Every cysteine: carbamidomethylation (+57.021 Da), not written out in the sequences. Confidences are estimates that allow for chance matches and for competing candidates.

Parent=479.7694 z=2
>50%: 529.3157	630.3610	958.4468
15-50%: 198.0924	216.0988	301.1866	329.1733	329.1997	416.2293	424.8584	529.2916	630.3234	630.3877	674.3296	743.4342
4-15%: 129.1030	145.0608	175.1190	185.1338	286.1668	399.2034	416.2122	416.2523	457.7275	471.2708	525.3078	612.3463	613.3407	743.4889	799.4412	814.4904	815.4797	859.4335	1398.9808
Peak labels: 175.12 [y1+], 329.20 [y3+], 416.23 [y4+], 529.32 [y5+], 630.36 [y6+], 743.43 [y7+], 814.49 [y8+], 145.06 [b2+], 216.10 [b3+], 399.20 [y4-NH3+], 613.34 [y6-NH3+], 198.09 [b3-H2O+], 525.31 [b6-H2O+], 612.35 [b7-H2O+]
Interpretation: GSAITISGPR, near certain, 99%
PTMs: none
Molecular formula: C40H71N13O14
Precursor error: -0.1 ppm
Share of listed intensity explained: 54%
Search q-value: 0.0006

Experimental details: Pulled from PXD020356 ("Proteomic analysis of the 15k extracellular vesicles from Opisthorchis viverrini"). This sample is of Opisthorchis viverrini origin. Conditions of this sample: material: extracellular vesicles pelleting at 15,000 g (microvesicles); extract: EV cargo (luminal) proteins. The protein sample was treated with trypsin for digestion. The instrument was TripleTOF 6600.